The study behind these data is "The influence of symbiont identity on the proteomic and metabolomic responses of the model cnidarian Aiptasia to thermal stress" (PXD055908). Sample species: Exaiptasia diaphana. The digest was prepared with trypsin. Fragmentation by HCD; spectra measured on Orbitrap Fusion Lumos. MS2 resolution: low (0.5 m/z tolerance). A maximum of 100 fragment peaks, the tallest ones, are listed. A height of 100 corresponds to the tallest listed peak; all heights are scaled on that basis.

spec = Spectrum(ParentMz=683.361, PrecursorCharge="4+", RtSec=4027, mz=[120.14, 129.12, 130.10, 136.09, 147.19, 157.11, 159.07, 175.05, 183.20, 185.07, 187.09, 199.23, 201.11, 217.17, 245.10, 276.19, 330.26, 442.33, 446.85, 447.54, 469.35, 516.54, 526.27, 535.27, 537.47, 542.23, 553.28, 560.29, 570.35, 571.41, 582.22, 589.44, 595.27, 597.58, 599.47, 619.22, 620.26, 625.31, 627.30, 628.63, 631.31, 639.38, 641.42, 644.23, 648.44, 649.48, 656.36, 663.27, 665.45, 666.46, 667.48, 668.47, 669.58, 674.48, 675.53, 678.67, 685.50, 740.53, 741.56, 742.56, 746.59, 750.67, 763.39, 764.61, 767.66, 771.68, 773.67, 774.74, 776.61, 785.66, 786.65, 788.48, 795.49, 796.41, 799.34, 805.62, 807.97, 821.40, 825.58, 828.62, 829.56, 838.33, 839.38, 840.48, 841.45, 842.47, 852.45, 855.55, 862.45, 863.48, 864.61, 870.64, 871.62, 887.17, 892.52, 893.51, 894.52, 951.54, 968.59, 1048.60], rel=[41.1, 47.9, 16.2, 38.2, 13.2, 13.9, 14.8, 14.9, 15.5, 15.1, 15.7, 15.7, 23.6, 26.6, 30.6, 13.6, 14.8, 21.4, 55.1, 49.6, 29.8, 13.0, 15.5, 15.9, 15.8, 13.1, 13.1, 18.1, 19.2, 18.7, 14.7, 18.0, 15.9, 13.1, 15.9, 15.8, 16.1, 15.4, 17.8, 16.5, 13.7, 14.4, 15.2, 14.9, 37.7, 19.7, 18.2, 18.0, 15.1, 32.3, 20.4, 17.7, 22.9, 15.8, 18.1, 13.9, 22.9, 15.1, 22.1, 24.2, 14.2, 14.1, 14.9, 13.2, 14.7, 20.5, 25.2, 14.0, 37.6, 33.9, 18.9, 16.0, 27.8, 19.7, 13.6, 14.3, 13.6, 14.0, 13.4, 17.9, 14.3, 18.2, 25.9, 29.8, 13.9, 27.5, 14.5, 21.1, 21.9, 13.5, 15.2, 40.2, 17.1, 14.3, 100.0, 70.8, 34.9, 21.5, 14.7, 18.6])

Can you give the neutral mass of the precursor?
It comes to 2729.415 Da, via (m/z − 1.00728) × 4.

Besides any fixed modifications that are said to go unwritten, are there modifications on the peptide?
No reportable modification.

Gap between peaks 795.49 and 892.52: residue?
Gap: 97.03 | Match: proline (P) | Residue mass: 97.05

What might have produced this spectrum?
KVVDFTTAKEYAESLGVPFLETSAK - 99%

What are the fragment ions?
120.14 is imm F, 129.12 is y1-H2O, 136.09 is imm Y, 147.19 is y1, 442.33 is b4, 446.85 is y8++, 535.27 is y5, 589.44 is b5, 648.44 is y6, 649.48 is y6 13C, 776.61 is b14-H2O++, 785.66 is b14++, 795.49 is y7, 870.64 is b16++, 892.52 is y8, 893.51 is y8 13C, 968.59 is b18++, 1048.60 is y10

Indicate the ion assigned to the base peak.
The peak at m/z 892.52 belongs to y8, i.e. the last 8 residues (PFLETSAK), charge 1+.

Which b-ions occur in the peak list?
b4, b5, b14, b16 and b18.